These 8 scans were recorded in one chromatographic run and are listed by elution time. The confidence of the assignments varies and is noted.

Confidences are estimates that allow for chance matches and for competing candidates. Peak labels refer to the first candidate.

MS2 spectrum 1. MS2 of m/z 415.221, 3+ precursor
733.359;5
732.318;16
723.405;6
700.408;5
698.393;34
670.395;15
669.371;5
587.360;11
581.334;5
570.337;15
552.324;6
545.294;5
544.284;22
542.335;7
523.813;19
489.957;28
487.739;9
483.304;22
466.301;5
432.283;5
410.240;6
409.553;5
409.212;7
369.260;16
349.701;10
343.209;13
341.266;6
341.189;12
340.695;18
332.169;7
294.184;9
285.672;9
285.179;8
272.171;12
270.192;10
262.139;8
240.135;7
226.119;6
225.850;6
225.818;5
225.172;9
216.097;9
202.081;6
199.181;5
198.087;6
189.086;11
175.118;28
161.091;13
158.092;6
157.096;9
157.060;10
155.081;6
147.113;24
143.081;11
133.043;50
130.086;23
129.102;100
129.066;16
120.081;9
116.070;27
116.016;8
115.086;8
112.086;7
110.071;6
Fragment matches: 129.102 a2, 130.086 y1-NH3, 147.113 y1, 157.096 b2, 262.139 y2, 332.169 y6++, 466.301 b5-H2O, 487.739 y9++, 544.284 y10++, 581.334 b6
Rank 1: GVLLTD[Dehydrated]GSEKDK
Confidence in the match: 0.45
Next best: GVLLT[Dehydrated]DGSEKDK, probability 0.30; GVLLTDGS[Dehydrated]EKDK, probability 0.05
The doubt is over which residue is modified.

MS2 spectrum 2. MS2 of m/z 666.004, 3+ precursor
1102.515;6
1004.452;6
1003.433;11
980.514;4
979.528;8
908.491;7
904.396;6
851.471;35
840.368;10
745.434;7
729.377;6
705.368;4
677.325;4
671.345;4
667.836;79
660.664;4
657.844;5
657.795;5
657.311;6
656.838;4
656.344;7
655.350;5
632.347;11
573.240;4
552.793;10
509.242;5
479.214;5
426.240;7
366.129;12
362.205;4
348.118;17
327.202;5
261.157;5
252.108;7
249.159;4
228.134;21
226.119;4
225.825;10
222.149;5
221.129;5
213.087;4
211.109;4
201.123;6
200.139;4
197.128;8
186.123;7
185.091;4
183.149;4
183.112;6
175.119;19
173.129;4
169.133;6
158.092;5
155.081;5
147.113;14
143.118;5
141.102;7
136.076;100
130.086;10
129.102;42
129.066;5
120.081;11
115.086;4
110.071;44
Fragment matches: 110.071 imm(H), 136.076 imm(Y), 158.092 y1-NH3, 175.119 y1, 509.242 b9++, 573.240 b5, 632.347 y5, 655.350 y11-NH3++, 745.434 y6, 904.396 b8, 908.491 y7, 979.528 y8
Rank 1: AYHNSPAYLAYINAK[Carbamidomethyl]SR
Confidence in the match: 0.35
Next best: -

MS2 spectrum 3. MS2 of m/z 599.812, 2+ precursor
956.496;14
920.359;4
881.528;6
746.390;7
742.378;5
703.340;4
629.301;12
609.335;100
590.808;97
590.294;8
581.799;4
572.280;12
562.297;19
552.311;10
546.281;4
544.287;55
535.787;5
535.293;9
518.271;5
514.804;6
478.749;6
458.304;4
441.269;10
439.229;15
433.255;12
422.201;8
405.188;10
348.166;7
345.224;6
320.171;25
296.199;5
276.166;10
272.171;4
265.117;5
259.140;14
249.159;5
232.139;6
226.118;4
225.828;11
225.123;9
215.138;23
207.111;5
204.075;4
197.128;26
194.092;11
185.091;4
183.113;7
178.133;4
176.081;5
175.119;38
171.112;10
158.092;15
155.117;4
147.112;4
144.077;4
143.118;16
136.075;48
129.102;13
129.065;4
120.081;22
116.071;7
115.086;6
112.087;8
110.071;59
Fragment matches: 110.071 imm(H), 112.087 imm(R-NH3), 136.075 imm(Y), 143.118 int(GL-CO), 158.092 y1-NH3, 171.112 int(GL), 175.119 y1, 215.138 a2, 225.123 b2-H2O, 259.140 y2-NH3, 265.117 int(YT), 276.166 y2, 348.166 int(D[Dehydrated]LH), 405.188 int(D[Dehydrated]LHG), 422.201 y3-NH3, 439.229 y3, 478.749 y8++, 535.293 y9++, 552.311 y4, 562.297 a5, 572.280 b5-H2O, 590.294 b5, 590.808 precursor-H2O++, 609.335 y5, 629.301 b6-H2O, 746.390 y6, 956.496 y8
Rank 1: ELD[Dehydrated]LHGLYTR
Confidence in the match: 0.85
Next best: -

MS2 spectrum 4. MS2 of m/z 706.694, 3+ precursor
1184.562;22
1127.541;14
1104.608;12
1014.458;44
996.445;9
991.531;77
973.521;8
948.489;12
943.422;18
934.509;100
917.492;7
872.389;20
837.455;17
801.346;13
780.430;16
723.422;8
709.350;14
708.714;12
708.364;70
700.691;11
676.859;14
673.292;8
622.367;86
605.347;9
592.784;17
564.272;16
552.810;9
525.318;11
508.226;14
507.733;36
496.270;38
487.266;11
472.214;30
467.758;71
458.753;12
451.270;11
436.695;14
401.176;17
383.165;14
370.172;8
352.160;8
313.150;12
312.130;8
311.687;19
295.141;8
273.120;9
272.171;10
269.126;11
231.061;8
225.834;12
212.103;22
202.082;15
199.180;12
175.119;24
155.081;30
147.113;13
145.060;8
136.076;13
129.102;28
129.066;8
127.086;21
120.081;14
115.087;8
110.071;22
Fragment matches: 127.086 int(GP-CO), 129.066 int(GA), 145.060 b2, 155.081 int(GP), 175.119 y1, 202.082 b3, 212.103 int(GPG), 269.126 int(GPGG), 273.120 b4, 311.687 y6++, 312.130 b5-H2O, 313.150 int(PGGT), 383.165 b6-H2O, 401.176 b6, 451.270 y4-NH3, 458.753 y10-H2O++, 467.758 y10++, 487.266 y11-H2O++, 496.270 y11++, 525.318 y5, 552.810 y12++, 605.347 y6-NH3, 622.367 y6, 673.292 b10, 700.691 precursor-H2O+++, 723.422 y7, 780.430 y8, 801.346 b12, 837.455 y9, 872.389 b13, 917.492 y10-NH3, 934.509 y10, 943.422 b14, 973.521 y11-H2O, 991.531 y11, 996.445 b15-H2O, 1014.458 b15, 1104.608 y12, 1127.541 b16, 1184.562 b17
Rank 1: SGGAGASGGAGAAAALGPGGTPGPPVR
Confidence in the match: 0.99
Next best: -

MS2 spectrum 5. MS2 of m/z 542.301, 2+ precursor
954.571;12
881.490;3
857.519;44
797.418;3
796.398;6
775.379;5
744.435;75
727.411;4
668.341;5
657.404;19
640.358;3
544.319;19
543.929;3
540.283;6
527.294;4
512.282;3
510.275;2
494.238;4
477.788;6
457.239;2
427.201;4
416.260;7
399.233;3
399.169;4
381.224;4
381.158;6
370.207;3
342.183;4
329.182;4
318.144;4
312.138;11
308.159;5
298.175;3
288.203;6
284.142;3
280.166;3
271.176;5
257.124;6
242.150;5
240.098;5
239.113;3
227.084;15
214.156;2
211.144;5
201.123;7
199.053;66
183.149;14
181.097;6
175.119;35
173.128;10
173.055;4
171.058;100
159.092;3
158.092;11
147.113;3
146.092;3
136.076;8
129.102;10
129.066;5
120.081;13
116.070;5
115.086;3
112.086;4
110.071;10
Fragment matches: -
Rank 1: no confident match

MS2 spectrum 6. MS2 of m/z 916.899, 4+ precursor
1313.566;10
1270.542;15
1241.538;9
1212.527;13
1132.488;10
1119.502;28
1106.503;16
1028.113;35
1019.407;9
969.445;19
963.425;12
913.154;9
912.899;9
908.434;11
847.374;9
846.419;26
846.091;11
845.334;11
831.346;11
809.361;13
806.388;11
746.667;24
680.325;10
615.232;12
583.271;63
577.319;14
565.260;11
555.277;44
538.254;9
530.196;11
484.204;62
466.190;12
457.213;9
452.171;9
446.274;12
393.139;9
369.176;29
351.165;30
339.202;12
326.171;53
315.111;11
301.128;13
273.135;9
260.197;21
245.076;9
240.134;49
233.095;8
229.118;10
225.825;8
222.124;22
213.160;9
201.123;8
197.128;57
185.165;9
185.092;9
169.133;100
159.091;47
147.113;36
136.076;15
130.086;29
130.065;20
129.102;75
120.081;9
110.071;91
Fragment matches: 110.071 imm(H), 120.081 imm(F), 129.102 y1-H2O, 130.086 y1-NH3, 136.076 imm(Y), 147.113 y1, 159.091 imm(W), 169.133 int(VP-CO), 185.092 b3-H2O++, 197.128 int(VP), 201.123 int(VE-CO), 229.118 int(VE), 240.134 b2-H2O, 245.076 int(ED), 260.197 y2, 273.135 int(HY-CO), 301.128 int(HY), 315.111 int(PGC[Carbamidomethyl]), 326.171 int(PVE), 369.176 b3-H2O, 393.139 int(YND), 446.274 y3, 452.171 int(PGC[Carbamidomethyl]H), 457.213 int(PVEM), 484.204 b4-H2O, 530.196 int(HYND), 577.319 y4, 583.271 b5-H2O, 615.232 int(PGC[Carbamidomethyl]HY), 680.325 b6-H2O, 746.667 y17+++, 806.388 y6, 908.434 b8-H2O, 969.445 y7, 1106.503 y8, 1119.502 y17++, 1212.527 y19++, 1241.538 b11
Rank 1: EKEDVPVEMSN[Ammonia-loss]GEPGC[Carbamidomethyl]HYFEQLHYNDMWLK
Confidence in the match: 0.35
Next best: -

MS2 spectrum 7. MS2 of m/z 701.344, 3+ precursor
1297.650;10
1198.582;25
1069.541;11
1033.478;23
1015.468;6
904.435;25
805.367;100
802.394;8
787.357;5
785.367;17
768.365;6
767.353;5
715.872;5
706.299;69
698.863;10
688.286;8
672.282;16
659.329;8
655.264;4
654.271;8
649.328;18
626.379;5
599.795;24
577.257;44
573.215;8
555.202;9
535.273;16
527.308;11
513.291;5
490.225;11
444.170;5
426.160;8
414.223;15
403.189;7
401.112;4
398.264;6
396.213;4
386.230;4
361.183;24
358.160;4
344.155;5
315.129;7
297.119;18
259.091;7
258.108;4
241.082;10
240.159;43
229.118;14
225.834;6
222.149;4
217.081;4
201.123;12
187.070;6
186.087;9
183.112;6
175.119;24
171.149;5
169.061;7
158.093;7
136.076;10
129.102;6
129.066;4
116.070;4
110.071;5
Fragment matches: -
Rank 1: no peptide assigned

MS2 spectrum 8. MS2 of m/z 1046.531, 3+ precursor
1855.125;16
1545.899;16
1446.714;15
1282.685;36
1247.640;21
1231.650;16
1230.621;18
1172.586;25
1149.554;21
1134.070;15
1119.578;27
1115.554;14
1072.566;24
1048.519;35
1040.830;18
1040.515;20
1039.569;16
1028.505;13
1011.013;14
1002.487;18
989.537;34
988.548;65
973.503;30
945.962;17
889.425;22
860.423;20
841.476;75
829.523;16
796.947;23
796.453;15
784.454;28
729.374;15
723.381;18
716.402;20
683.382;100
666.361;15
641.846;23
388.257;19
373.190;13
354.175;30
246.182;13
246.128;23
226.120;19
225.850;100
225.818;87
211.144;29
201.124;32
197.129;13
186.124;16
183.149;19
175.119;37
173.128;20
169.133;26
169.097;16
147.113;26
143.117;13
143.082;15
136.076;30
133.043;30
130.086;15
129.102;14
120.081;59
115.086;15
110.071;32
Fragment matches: 120.081 imm(F), 129.102 y1-H2O, 130.086 y1-NH3, 133.043 imm(C(cam)), 147.113 y1, 201.124 a2, 246.182 y2, 373.190 int(LVC[Carbamidomethyl]), 388.257 y4, 729.374 b6, 784.454 y8, 841.476 y9, 860.423 b7, 889.425 b15++, 945.962 b16++, 973.503 b8, 988.548 y10, 1040.515 precursor-H2O+++, 1072.566 b9, 1119.578 y11, 1230.621 y12-NH3, 1247.640 y12, 1446.714 b26++
Rank 1: VEK[Carbamidomethyl]SIDMLVC[Carbamidomethyl]LVSMDIQMFGPDALAAVK
Confidence in the match: 0.20
Next best: [Carbamidomethyl]-VEKSIDMLVC[Carbamidomethyl]LVSMDIQMFGPDALAAVK, probability 0.10
The doubt is over which residue is modified.

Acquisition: The sample material stems from Homo sapiens. Sample conditions: strain: Expi293F; material: purified recombinant PBAF complex bound to acetylated nucleosome; treatment: DSS cross-linking with ADP-BeF3. Proteins were cut into peptides with trypsin. MS instrument: Q Exactive | fragmentation: HCD.